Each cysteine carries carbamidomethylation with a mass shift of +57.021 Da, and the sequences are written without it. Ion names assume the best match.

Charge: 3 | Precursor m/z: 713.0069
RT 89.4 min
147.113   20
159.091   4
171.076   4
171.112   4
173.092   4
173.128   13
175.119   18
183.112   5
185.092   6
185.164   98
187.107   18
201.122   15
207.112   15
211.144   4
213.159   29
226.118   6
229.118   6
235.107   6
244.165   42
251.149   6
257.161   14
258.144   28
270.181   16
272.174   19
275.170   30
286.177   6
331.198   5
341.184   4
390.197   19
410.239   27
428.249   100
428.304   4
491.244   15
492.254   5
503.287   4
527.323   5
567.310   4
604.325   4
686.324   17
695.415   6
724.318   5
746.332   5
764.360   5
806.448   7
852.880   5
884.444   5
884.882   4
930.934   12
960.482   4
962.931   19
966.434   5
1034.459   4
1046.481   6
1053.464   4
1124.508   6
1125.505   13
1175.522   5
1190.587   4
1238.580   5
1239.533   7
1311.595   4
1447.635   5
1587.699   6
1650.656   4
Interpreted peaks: 185.164 a2; 275.170 y2; 213.159 b2; 258.144 y2-NH3; 147.113 y1; 390.197 y3; 962.931 y17^2; 270.181 b3; 491.244 y4; 257.161 y2-H2O; 930.934 y17-CH4SO^2; 1239.533 y10; 724.318 y12^2; 852.880 y15-CH4SO^2; 764.360 y6; 1447.635 y12; 604.325 y5; 884.882 y15^2
Leading candidate: VIGVSSFHAM(ox)AEQCITDQK, 99%
Mods: oxidation on M10 | Elemental formula: C90H145N25O31S2 | Precursor mass error: +0.4 ppm | Intensity explained: 42% | Protein: Quinone oxidoreductase-like protein 2 (Cryzl2, Q3UNZ8) | Measured neutral mass: 2135.999 Da | Residues the ladder does not order: V1-I2, S5-F7, H8-A9, M10-Q13

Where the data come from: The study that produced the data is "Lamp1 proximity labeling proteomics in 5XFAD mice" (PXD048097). Sample species: Mus musculus. Protease used: trypsin. These are HCD spectra acquired on Q Exactive.